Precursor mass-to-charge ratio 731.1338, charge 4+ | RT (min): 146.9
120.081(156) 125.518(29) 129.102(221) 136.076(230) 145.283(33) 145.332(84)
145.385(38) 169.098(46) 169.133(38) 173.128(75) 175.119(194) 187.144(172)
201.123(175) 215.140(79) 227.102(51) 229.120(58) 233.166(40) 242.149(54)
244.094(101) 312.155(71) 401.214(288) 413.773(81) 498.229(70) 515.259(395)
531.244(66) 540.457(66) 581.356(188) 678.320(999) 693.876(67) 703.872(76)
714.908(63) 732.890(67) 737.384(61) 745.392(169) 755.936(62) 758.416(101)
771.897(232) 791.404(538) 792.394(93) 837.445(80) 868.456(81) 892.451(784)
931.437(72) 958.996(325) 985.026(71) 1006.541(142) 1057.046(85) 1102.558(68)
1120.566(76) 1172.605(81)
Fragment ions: {"y1 +R": 175.119, "y3 +PE": 401.214, "y4 +N": 515.259, "y5 +Y": 678.320, "y6 +L": 791.404, "y7 +T": 892.451, "y9 +DL": 1120.566, "b8": 931.437, "b10 +KI": 1172.605, "b12++ +TI": 693.876, "b15++ +SSL": 837.445, "b17++ +QD": 958.996, "y4-NH3": 498.229, "y9-H2O": 1102.558, "b14-H2O++": 771.897, "b19-H2O++": 1057.046, "int. IS-CO": 173.128, "int. IT-CO": 187.144, "int. IS": 201.123, "int. IT": 215.140, "int. PE": 227.102, "int. VE": 229.120, "int. LQ": 242.149, "int. QD": 244.094, "imm(Y)": 136.076}
Match: KVEQDTETKITISSLQDLTLYNPER, almost certain, 99%
Molecular formula: C126H209N33O46 | Mass error: +1.1 ppm | Cleavages seen: 12 of 24 | Protein match: Insulin-like growth factor 2 mRNA-binding protein 1 (IGF2BP1, Q9NZI8) | Position in protein: 301-325 | Order not fixed by the main ion series: K1-T8, K9-I10, T11-I12, S13-L15, P23-E24

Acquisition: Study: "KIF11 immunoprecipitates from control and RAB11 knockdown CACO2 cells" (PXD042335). Source species: Homo sapiens. Sample conditions: strain: Caco2; material: cell lysate immunoprecipitate; genotype: RAB11 knockdown; treatment: anti-KIF11 immunoprecipitation. The digesting enzyme was trypsin. Setup: Q Exactive HF, HCD.